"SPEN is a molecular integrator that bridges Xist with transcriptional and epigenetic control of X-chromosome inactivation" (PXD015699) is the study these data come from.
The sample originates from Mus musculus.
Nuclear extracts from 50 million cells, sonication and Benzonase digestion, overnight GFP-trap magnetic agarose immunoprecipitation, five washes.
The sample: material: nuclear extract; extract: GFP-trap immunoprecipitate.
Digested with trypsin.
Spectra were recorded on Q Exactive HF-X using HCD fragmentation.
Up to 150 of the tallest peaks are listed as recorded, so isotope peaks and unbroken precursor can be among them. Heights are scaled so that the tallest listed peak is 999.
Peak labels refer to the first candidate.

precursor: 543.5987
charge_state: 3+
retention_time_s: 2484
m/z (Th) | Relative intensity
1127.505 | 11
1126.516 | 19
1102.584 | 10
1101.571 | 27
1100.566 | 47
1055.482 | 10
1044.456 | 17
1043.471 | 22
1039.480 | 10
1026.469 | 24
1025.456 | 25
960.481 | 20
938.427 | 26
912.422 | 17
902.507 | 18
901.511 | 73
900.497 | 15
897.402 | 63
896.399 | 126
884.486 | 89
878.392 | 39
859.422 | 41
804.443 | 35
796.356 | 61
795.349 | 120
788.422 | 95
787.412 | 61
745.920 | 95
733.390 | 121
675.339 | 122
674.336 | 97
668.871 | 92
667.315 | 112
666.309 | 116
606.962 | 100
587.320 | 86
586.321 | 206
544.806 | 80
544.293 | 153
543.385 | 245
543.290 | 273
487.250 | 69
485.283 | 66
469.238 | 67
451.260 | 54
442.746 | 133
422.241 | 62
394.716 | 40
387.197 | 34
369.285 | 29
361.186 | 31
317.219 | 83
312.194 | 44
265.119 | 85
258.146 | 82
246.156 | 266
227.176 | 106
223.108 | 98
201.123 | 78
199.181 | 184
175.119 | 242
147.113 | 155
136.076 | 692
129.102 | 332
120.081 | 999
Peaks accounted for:
- immonium F, 120.081
- y_1-H2O, 129.102
- y_1, 147.113
- y_2-NH3, 258.146
- y_3, 422.241
- b_5-H2O, 469.238
- b_5, 487.250
- b_6, 586.321
- b_6 isotope, 587.320
- y_5, 666.309
- b_7, 733.390
- y_6, 795.349
- y_6 isotope, 796.356
- y_7-H2O, 878.392
- y_7, 896.399
- y_7 isotope, 897.402
- y_8-H2O, 1025.456
- y_8-H2O isotope, 1026.469
- y_8, 1043.471
Top candidate: KAEGTVFTEEDFQK
Match confidence: 0.99
Elemental formula: C72H109N17O26
Error: +0.8 ppm
Intensity explained: 39%
Bonds covered: 7 of 13
Stretches of unproven order: K1-T5, E10-D11, F12-Q13